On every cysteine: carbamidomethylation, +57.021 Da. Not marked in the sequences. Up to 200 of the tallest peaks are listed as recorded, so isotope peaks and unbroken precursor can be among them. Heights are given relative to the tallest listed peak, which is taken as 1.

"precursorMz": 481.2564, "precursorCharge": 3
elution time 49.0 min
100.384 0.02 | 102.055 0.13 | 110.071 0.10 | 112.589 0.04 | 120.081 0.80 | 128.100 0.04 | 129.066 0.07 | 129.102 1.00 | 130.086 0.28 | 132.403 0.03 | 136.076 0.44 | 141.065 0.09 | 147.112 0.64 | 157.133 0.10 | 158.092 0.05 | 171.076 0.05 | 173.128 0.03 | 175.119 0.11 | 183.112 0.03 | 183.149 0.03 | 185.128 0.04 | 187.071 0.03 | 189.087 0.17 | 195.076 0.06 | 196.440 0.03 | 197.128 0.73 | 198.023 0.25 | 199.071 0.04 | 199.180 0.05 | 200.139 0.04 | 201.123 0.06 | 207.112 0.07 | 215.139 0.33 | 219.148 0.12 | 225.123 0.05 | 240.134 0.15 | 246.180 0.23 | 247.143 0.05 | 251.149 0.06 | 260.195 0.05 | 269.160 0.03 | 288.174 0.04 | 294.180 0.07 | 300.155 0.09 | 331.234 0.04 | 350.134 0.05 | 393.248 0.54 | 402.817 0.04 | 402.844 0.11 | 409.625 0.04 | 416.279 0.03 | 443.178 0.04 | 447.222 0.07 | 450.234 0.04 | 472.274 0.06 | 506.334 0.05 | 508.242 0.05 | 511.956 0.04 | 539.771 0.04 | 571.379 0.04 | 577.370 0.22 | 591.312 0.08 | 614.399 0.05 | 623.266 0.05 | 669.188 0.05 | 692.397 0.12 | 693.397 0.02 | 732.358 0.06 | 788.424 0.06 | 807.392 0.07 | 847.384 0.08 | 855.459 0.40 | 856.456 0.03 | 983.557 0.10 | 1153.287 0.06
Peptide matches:
- ELSEKYDAIFVK (0.99)
Mass error: -1.9 ppm; Intensity explained: 73%; Bond coverage: 8 of 11; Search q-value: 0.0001; Protein: Thioredoxin (Q8T9N5); Taxon: Schistosoma mansoni; Neutral mass: 1440.747 Da
Ions assigned: 147.112 is y1 +K; 246.180 is y2 +V; 393.248 is y3 +F; 197.128 is y3^2+; 506.334 is y4 +I; 577.370 is y5 +A; 692.397 is y6 +D; 855.459 is y7 +Y; 983.557 is y8 +K; 129.102 is y1-18; 130.086 is y1-17; 591.312 is y10-18^2+; 225.123 is b2-18; 732.358 is b6-18; 847.384 is b7-18; 102.055 is a1; 215.139 is a2; 157.133 is internal AI-28; 173.128 is internal LS-28; 183.112 is internal LS-18; 185.128 is internal AI; 187.071 is internal DA; 201.123 is internal LS; 219.148 is internal FV-28; 247.143 is internal FV; 300.155 is internal DAI; 350.134 is internal YDA; 447.222 is internal DAIF; 508.242 is internal SEKY; 120.081 is imm F; 136.076 is imm Y; 693.397 is y6 isotope; 856.456 is y7 isotope

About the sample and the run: Organism of origin: Schistosoma mansoni. Recorded for this sample: material: esophageal fragment of adult worm; time: adult, 45 days after mouse infection. Digestion: trypsin. Instrument: Q Exactive HF.